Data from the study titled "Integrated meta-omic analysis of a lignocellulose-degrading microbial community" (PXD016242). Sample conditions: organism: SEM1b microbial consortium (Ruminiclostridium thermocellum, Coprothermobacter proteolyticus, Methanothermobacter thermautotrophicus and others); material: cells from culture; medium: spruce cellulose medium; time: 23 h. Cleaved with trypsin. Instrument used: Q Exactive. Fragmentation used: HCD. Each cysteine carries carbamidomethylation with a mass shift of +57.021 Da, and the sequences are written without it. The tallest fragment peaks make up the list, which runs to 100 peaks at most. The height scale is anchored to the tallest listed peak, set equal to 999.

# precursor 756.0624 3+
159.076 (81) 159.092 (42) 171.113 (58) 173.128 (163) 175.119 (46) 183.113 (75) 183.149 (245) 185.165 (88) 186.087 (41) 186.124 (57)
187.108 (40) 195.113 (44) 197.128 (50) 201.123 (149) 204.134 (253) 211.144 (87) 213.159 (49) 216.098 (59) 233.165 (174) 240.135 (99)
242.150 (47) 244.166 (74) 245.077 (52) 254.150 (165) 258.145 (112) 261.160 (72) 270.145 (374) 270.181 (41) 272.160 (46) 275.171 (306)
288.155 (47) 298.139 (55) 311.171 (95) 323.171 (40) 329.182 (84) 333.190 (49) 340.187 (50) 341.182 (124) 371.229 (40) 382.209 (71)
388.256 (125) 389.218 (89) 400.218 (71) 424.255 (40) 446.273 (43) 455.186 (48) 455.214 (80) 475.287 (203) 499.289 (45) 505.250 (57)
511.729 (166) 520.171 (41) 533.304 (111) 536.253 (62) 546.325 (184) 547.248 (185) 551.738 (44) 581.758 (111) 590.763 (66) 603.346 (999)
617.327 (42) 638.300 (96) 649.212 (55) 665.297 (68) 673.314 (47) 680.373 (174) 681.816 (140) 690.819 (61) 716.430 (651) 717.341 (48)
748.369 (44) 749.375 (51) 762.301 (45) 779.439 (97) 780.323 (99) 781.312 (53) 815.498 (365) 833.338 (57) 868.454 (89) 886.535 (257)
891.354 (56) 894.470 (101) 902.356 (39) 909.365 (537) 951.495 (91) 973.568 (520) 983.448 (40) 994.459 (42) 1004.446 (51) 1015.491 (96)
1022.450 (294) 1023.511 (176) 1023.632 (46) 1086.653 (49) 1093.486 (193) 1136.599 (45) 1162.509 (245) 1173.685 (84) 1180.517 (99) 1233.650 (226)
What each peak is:
  204.134 y2
  275.171 y3
  388.256 y4
  475.287 y5
  546.325 y6
  603.346 y7
  716.430 y8
  1086.653 y12
  1173.685 y13
  261.160 b2
  389.218 b3
  536.253 b4
  665.297 b5
  780.323 b6
  909.365 b7
  1022.450 b8
  1093.486 b9
  1180.517 b10
  186.124 y2-H2O
  187.108 y2-NH3
  258.145 y3-NH3
  371.229 y4-NH3
  891.354 b7-H2O
  1004.446 b8-H2O
  1162.509 b10-H2O
  233.165 a2
  994.459 a8
  159.076 internal-AS
  171.113 internal-IG
  173.128 internal-SL-CO
  183.113 internal-SL-H2O
  201.123 internal-SL
  216.098 internal-GAS
  242.150 internal-IQ
  245.077 internal-ED
  254.150 internal-IAS-H2O
  272.160 internal-IAS
  329.182 internal-IGAS
  520.171 internal-QM[Oxidation]ED
Leading candidate: FIQM[Oxidation]EDEIASVSAIIGASLAGK, 0.99
Modified residues: oxidation on M4 | Theoretical neutral mass: 2265.1562 Da | Matched intensity: 51% | Backbone bonds with an ion: 16 of 21 | Species: Tepidimicrobium xylanilyticum | Observed mass: 2265.165 Da | Residues whose order the peaks leave open: F1-I2, V11-I14, G21-K22